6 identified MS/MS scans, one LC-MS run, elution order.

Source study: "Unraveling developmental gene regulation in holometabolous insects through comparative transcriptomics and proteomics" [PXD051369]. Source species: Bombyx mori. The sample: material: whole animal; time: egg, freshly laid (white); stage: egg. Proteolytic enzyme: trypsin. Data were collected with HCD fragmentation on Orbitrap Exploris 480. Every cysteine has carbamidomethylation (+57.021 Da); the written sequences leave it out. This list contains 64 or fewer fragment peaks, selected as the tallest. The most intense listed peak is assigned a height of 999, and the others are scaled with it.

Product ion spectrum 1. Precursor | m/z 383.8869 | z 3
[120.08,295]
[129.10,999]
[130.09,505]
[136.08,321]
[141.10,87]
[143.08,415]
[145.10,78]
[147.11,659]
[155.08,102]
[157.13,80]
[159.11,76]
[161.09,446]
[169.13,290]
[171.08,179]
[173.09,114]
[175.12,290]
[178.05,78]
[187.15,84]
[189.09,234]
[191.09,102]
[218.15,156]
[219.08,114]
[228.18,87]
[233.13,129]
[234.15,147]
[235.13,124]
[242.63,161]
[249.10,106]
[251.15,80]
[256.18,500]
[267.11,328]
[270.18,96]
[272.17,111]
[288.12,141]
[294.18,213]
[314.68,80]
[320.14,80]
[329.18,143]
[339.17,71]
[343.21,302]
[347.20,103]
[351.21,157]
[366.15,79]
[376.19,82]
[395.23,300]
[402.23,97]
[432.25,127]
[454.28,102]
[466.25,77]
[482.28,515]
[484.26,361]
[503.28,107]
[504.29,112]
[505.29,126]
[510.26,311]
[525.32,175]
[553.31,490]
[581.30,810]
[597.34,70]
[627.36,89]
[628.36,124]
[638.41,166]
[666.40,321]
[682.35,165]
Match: RVPEAIHEAK
Match probability: 99%
Other possibilities: nothing close
PTMs: none
Assigned peaks: 147.11: y1; 218.15: y2; 347.20: y3; 484.26: y4; 242.63: y4^2; 597.34: y5; 256.18: b2; 482.28: b4; 553.31: b5; 666.40: b6; 402.23: b7^2; 129.10: y1-H2O; 130.09: y1-NH3; 329.18: y3-H2O; 120.08: b2-NH3^2; 228.18: a2; 454.28: a4; 525.32: a5; 638.41: a6

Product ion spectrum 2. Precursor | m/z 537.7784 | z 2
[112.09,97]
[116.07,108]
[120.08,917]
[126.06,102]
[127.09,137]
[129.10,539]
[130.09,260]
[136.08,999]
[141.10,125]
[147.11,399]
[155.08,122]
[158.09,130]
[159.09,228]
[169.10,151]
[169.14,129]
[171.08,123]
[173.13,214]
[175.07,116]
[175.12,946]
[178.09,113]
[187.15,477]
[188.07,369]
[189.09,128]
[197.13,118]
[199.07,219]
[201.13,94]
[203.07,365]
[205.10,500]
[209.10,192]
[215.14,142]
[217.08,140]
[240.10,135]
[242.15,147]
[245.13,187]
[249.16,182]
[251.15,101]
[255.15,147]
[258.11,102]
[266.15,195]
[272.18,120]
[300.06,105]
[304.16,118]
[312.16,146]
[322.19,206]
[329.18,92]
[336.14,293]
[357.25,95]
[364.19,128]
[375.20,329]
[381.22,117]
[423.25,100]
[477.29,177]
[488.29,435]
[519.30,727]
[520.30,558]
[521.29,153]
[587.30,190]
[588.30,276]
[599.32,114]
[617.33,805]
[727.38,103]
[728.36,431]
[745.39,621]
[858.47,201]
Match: ESLQELAER
Match probability: 99%
Other possibilities: nothing close
PTMs: none
Assigned peaks: 175.12: y1; 304.16: y2; 375.20: y3; 488.29: y4; 617.33: y5; 745.39: y6; 858.47: y7; 217.08: b2; 158.09: y1-NH3; 599.32: y5-H2O; 727.38: y6-H2O; 728.36: y6-NH3; 364.19: y6-H2O^2; 199.07: b2-H2O; 312.16: b3-H2O; 189.09: a2; 329.18: internal-SLQ; 112.09: imm(R-NH3)

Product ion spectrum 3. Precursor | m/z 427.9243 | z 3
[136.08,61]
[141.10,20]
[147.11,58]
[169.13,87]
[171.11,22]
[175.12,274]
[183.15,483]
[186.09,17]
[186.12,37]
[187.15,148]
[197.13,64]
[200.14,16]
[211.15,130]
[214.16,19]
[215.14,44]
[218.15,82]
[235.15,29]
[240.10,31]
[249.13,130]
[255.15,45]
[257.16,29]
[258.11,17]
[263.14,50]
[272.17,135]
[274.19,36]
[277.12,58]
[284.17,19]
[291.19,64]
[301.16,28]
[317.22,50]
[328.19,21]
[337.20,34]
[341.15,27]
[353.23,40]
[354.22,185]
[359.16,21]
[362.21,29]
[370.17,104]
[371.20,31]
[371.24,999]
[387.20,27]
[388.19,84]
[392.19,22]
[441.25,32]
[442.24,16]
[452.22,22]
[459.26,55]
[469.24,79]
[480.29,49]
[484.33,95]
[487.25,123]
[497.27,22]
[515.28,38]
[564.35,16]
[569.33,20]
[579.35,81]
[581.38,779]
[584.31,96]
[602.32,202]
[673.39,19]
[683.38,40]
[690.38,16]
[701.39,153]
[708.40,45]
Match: TLKGDSVPIPVR
Match probability: 99%
Other possibilities: nothing close
PTMs: none
Assigned peaks: 175.12: y1; 274.19: y2; 371.24: y3; 186.12: y3^2; 484.33: y4; 581.38: y5; 291.19: y5^2; 215.14: b2; 515.28: b5; 602.32: b6; 701.39: b7; 257.16: y2-NH3; 353.23: y3-H2O; 354.22: y3-NH3; 564.35: y5-NH3; 197.13: b2-H2O; 497.27: b5-H2O; 584.31: b6-H2O; 683.38: b7-H2O; 187.15: a2; 673.39: a7; 183.15: internal-PI-CO; 211.15: internal-PI; 301.16: internal-KGD; 359.16: internal-GDSV; 388.19: internal-KGDS
Further peaks fit a co-eluting peptide: FEVYVAK (2+, m/z 428.24): 147.11: y1; 218.15: y2; 277.12: b2; 317.22: y3; 480.29: y4; 579.35: y5; 708.40: y6

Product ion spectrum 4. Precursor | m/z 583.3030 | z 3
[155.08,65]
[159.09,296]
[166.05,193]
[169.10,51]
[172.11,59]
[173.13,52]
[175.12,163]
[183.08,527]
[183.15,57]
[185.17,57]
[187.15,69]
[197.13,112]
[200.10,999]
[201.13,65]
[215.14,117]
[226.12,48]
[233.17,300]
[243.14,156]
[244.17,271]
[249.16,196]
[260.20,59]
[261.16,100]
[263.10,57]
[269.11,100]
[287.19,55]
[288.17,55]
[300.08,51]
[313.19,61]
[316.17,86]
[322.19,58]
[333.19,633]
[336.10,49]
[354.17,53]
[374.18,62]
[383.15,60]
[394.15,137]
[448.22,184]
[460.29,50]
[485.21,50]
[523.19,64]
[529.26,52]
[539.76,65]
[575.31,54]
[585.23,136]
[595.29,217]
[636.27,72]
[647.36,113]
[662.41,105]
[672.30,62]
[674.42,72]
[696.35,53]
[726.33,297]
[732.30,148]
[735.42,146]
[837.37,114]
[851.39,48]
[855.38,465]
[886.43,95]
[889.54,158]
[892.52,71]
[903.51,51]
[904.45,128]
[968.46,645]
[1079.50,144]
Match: MHNMAFLSGTSTLIPK
Match probability: 90%
Other possibilities: nothing close
PTMs: none
Assigned peaks: 244.17: y2; 269.11: b2; 383.15: b3; 585.23: b5; 732.30: b6
Further peaks fit a co-eluting peptide: AQIEMFDWK (2+, m/z 584.28): 200.10: b2; 313.19: b3; 333.19: y2; 448.22: y3; 595.29: y4; 726.33: y5; 855.38: y6; 968.46: y7

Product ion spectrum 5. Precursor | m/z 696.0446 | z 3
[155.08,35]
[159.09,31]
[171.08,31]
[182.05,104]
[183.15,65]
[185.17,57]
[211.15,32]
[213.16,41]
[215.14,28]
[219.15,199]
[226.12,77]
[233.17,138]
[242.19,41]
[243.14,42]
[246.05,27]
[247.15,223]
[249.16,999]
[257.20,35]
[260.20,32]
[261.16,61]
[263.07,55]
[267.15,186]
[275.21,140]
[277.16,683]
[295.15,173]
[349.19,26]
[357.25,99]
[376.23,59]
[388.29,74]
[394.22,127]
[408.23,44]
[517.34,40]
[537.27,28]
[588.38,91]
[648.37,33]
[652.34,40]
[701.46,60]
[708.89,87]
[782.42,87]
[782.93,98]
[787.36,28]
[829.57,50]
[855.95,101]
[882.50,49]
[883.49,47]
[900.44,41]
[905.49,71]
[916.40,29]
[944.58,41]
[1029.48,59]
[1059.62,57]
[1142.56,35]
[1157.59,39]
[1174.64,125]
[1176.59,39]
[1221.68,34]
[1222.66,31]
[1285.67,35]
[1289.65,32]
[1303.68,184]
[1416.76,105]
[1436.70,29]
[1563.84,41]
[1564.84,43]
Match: YLVFFLEDDDKLAEIKK
Match probability: 99%
Other possibilities: nothing close
PTMs: none
Assigned peaks: 275.21: y2; 388.29: y3; 517.34: y4; 588.38: y5; 701.46: y6; 829.57: y7; 944.58: y8; 1059.62: y9; 1174.64: y10; 1303.68: y11; 652.34: y11^2; 1416.76: y12; 708.89: y12^2; 1563.84: y13; 782.42: y13^2; 855.95: y14^2; 905.49: y15^2; 277.16: b2; 376.23: b3; 1142.56: b9; 257.20: y2-H2O; 1285.67: y11-H2O; 249.16: a2; 185.17: internal-LV-CO; 213.16: internal-LV; 215.14: internal-LE-CO; 219.15: internal-VF-CO; 233.17: internal-FL-CO; 242.19: internal-KL; 243.14: internal-LE; 247.15: internal-VF; 261.16: internal-FL; 267.15: internal-FF-CO; 295.15: internal-FF; 394.22: internal-VFF; 408.23: internal-FFL; 537.27: internal-FFLE; 782.93: y13^2 M+1; 1564.84: y13 M+1

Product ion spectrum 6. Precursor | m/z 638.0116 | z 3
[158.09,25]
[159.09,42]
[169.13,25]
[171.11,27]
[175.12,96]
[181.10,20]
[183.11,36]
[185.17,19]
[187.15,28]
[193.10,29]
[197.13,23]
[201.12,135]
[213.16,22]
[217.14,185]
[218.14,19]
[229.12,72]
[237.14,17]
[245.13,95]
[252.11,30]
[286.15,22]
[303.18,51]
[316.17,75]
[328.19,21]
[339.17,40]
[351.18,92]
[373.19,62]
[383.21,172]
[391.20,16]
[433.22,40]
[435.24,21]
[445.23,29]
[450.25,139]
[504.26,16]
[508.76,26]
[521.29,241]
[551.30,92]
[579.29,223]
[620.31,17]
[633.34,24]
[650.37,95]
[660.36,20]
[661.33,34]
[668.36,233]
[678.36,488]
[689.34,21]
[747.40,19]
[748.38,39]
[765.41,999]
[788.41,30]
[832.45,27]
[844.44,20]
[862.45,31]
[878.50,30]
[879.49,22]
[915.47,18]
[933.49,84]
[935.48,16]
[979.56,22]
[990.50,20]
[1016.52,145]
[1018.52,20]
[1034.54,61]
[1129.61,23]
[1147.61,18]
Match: DLVNHVPSATLPFAFGAR
Match probability: 99%
Other possibilities: nothing close
PTMs: none
Assigned peaks: 175.12: y1; 303.18: y3; 450.25: y4; 521.29: y5; 668.36: y6; 765.41: y7; 383.21: y7^2; 878.50: y8; 229.12: b2; 328.19: b3; 579.29: b5; 678.36: b6; 862.45: b8; 1034.54: b10; 1147.61: b11; 158.09: y1-NH3; 286.15: y3-NH3; 433.22: y4-NH3; 504.26: y5-NH3; 748.38: y7-NH3; 661.33: b6-NH3; 844.44: b8-H2O; 915.47: b9-H2O; 1016.52: b10-H2O; 508.76: b10-H2O^2; 1129.61: b11-H2O; 201.12: a2; 551.30: a5; 650.37: a6; 169.13: internal-VP-CO; 185.17: internal-LV-CO; 197.13: internal-VP; 213.16: internal-LV; 217.14: internal-PF-CO; 237.14: internal-HV; 245.13: internal-PF; 252.11: internal-NH; 316.17: internal-PFA; 351.18: internal-VNH